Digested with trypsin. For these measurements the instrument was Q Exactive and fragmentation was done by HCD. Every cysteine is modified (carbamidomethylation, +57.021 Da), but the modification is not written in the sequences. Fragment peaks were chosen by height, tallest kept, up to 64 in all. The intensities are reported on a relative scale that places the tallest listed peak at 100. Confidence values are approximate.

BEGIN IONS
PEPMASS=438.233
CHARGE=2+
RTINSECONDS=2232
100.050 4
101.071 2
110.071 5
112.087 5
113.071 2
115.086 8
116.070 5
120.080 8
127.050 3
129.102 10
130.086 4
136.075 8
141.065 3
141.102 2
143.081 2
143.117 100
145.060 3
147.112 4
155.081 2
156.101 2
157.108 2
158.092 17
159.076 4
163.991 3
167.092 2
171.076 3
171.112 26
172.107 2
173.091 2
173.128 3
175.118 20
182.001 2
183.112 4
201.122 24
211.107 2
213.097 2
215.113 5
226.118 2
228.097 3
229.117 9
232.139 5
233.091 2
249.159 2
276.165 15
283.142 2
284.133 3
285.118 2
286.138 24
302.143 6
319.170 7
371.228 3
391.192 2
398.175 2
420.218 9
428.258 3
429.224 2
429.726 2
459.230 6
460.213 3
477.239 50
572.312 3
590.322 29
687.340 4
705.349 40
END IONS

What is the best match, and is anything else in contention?
GIDLGTSGR
Confidence: 99%

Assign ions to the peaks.
imm R-NH3 112.09; internal SG-H2O 127.05; internal GT-H2O 141.07; a2 143.12; internal SG 145.06; y1-H2O 157.11; y1-NH3 158.09; internal GT 159.08; b2 171.11; y1 175.12; internal ID-CO 201.12; y2-NH3 215.11; internal ID 229.12; y2 232.14; b3 286.14; y3-NH3 302.14; y3 319.17; y4 420.22; precursor-H2O++ 429.22; precursor-H2O++ iso1 429.73; y5-H2O 459.23; y5-NH3 460.21; y5 477.24; y6-H2O 572.31; y6 590.32; y7-H2O 687.34; y7 705.35

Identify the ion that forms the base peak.
For m/z 143.117, the assignment is a2: the first 2 residues (GI), charge 1+, minus CO.

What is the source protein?
Bm6851, isoform c (bma-rbm-39, A0A0K0JPW3), residues 473 to 481; number of other genes with the same peptide: 1.

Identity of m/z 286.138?
That peak, m/z 286.138, is b3: the first 3 residues (GID), charge 1+.